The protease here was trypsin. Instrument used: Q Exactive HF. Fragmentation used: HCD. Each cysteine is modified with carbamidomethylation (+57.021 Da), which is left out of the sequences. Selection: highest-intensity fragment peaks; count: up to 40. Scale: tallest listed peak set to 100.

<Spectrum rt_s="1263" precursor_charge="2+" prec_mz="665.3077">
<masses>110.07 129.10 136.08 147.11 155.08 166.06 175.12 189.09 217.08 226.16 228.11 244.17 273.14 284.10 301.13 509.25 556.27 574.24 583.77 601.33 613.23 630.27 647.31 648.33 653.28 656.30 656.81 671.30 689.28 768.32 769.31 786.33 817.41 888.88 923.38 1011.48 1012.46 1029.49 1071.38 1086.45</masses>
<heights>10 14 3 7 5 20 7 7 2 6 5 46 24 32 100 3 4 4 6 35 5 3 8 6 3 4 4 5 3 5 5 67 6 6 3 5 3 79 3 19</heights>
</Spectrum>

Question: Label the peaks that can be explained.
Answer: 147.11 is y1 +K | 244.17 is y2 +P | 817.41 is y7 | 1029.49 is y9 +PD | 583.77 is y10 2+ +H | 301.13 is b2 +YH | 1086.45 is b9 | 129.10 is y1-H2O | 226.16 is y2-H2O | 1011.48 is y9-H2O | 1012.46 is y9-NH3 | 273.14 is a2 | 656.30 is precursor-H2O 2+ | 189.09 is internal DT-CO | 217.08 is internal DT | 556.27 is internal PDTNK | 671.30 is internal PDTNKD | 110.07 is immonium H | 136.08 is immonium Y

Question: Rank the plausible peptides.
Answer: YHPDTNKDDPK 99%

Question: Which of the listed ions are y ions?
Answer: y1, y2, y7, y9 and y10.

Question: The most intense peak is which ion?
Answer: For m/z 301.13, the assignment is b2: the first 2 residues (YH), charge 1+.